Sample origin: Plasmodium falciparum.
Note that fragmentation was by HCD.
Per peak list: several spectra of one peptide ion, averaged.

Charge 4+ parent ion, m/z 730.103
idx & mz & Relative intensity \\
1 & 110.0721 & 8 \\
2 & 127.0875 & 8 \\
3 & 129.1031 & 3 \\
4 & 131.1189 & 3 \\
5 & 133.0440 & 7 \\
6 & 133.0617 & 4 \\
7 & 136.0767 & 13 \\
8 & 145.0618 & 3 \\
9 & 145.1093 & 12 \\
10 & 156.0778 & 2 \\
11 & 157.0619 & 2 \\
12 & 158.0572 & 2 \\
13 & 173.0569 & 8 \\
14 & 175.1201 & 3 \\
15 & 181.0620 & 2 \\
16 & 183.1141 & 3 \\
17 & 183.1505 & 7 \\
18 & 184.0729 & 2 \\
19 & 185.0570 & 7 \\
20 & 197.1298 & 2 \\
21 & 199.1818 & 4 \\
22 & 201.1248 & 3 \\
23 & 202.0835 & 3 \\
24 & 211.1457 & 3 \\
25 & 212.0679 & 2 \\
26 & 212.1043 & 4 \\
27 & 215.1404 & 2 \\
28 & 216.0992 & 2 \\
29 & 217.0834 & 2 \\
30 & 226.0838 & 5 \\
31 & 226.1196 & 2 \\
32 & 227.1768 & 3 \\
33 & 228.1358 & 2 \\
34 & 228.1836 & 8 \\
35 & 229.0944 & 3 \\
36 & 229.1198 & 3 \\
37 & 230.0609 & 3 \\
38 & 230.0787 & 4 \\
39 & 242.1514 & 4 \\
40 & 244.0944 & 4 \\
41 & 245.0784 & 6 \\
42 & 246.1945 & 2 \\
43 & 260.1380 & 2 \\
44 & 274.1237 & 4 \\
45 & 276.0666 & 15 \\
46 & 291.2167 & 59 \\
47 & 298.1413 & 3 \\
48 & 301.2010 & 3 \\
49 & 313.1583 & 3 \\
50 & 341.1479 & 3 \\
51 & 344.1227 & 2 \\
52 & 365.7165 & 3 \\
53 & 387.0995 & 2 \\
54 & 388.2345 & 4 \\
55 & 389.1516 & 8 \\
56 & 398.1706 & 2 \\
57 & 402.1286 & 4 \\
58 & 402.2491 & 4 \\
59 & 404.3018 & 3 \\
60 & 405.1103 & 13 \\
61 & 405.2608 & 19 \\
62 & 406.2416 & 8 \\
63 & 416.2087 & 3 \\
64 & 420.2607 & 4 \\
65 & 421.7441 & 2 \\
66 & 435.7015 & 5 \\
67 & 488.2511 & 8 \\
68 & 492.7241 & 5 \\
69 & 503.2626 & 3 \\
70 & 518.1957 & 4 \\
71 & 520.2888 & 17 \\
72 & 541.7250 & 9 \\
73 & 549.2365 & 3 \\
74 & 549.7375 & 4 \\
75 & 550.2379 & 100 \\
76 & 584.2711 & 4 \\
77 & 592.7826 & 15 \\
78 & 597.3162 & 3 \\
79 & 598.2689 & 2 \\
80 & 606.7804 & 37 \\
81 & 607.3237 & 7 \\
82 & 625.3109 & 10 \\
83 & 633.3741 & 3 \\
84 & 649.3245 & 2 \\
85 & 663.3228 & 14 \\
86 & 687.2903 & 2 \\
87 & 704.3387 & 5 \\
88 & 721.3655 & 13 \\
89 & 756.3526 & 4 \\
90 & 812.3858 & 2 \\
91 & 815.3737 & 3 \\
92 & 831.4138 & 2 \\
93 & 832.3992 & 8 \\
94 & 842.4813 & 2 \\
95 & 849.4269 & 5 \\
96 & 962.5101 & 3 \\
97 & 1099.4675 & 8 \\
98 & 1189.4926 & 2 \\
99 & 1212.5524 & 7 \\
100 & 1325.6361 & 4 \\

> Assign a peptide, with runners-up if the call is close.
[iTRAQ4plex]-DVEHMNNDIIIC[Carbamidomethyl]DELLQNSNDK[iTRAQ4plex], probability 99%

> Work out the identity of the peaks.
y1 +K[iTRAQ4plex] (291.2167) | y2 +D (406.2416) | y3 +N (520.2888) | y4 +S (607.3237) | y5 +N (721.3655) | y6 +Q (849.4269) | y7 +L (962.5101) | b1 +[iTRAQ4plex]-D (260.1380) | b3 +VE (488.2511) | b4 +H (625.3109) | b4++ (313.1583) | b5 +M (756.3526) | b6++ +N (435.7015) | b7++ +N (492.7241) | b8 +D (1099.4675) | b8++ (550.2379) | b9 +I (1212.5524) | b9++ (606.7804) | b10 +I (1325.6361) | b10++ (663.3228) | y2-H2O (388.2345) | y3-NH3 (503.2626) | y5-NH3 (704.3387) | y6-H2O (831.4138) | y6-NH3 (832.3992) | y6-H2O++ (416.2087) | b8-NH3++ (541.7250) | b9-NH3++ (598.2689) | a4 (597.3162) | NS-H2O internal (184.0729) | II-CO internal (199.1818) | VE-CO internal (201.1248) | NS internal (202.0835) | DE-CO internal (217.0834) | II internal (227.1768) | NN internal (229.0944) | VE internal (229.1198) | ND internal (230.0787) | LQ internal (242.1514) | DE internal (245.0784) | IC[Carbamidomethyl] internal (274.1237) | C[Carbamidomethyl]D internal (276.0666) | NND internal (344.1227) | C[Carbamidomethyl]DE-H2O internal (387.0995) | IC[Carbamidomethyl]D internal (389.1516) | C[Carbamidomethyl]DE internal (405.1103) | IC[Carbamidomethyl]DE internal (518.1957) | imm(H) (110.0721) | imm(C(cam)) (133.0440) | cleaved tag (145.1093)

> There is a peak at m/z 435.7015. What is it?
You are looking at b6++ at m/z 435.7015, which corresponds to the first 6 residues (DVEHMN), charge 2+.

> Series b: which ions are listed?
b1, b3, b4, b5, b6, b7, b8, b9 and b10.